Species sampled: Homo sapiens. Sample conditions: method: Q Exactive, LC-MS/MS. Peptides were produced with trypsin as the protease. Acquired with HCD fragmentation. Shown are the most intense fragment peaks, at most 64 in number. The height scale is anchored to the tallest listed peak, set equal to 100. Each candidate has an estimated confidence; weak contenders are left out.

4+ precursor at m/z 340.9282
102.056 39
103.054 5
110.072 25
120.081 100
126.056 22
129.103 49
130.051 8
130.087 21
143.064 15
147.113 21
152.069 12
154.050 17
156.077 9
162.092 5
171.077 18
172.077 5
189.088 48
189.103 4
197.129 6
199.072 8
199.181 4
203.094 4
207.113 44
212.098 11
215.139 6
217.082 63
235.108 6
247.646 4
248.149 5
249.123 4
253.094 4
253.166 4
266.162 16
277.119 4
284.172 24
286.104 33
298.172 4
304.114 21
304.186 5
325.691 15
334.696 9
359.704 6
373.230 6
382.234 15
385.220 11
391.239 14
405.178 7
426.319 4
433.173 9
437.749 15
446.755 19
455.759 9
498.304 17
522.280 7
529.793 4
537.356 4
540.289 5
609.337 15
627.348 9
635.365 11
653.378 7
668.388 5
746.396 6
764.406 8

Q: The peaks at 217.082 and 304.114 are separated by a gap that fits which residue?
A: They sit 87.032 apart, and that matches serine (S) (residue mass 87.032).

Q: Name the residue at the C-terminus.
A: Lysine, symbol K.

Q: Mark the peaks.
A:
147.11 y1 +K
284.17 y2 +H
668.39 y5 +LRD
334.70 y5^2
391.24 y6^2 +L
455.76 y7^2 +E
217.08 b2 +SE
304.11 b3 +S
129.10 y1-H2O
130.09 y1-NH3
266.16 y2-H2O
325.69 y5-H2O^2
382.23 y6-H2O^2
446.76 y7-H2O^2
199.07 b2-H2O
286.10 b3-H2O
433.17 b4-H2O
189.09 a2
207.11 int SF-CO
235.11 int SF
249.12 int FE-CO
253.09 int DH
277.12 int FE
385.22 int LRD
498.30 int LLRD
522.28 int LRDH
102.06 imm(E)
110.07 imm(H)
120.08 imm(F)

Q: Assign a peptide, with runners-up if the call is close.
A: SESFELLRDHK
Certainty: 99%

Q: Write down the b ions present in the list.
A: b2 and b3.